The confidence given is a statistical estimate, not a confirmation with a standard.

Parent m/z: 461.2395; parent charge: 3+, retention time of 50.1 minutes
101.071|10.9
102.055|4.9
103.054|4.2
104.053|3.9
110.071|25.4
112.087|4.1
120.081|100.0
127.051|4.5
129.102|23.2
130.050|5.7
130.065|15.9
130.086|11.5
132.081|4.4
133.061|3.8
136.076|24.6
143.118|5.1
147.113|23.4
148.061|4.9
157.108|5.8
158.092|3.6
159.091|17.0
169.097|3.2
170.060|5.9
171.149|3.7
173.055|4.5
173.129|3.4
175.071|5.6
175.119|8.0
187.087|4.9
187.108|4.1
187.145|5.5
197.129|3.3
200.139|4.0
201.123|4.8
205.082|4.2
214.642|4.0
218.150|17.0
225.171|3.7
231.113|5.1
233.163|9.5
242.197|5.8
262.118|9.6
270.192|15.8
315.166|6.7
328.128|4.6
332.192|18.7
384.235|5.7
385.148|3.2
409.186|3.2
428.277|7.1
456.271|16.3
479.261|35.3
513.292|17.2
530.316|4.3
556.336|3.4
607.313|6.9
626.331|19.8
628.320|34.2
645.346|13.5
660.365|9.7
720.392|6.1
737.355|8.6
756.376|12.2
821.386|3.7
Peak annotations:
y1 +K: 147.113
y2 +A: 218.150
y3 +N: 332.192
y4 +F: 479.261
y5 +F: 626.331
b2 +RL: 270.192
b3 +W: 456.271
b4 +G: 513.292
b6 +EN: 756.376
y1-H2O: 129.102
y1-NH3: 130.086
y2-H2O: 200.139
y2-NH3: 201.123
y3-NH3: 315.166
a2: 242.197
a3: 428.277
int. NF: 262.118
int. NFF: 409.186
Imm-E: 102.055
Imm-R-NH3: 112.087
Imm-F: 120.081
Imm-W: 159.091
Likeliest peptide: RLWGENFFNAK (confidence 99%)
Modifications: none
Precursor mass error: +2.0 ppm
Matched intensity: 55%
Neutral mass: 1380.697 Da
Termini: one end was not made by the enzyme
Order taken from the database: R1-L2, E5-N6

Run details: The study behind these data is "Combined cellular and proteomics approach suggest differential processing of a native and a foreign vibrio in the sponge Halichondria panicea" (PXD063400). The sample: organism: Halichondria panicea; material: dissociated sponge cells. The digest was prepared with trypsin. The measurements used Q Exactive Plus as the mass spectrometer and HCD for fragmentation.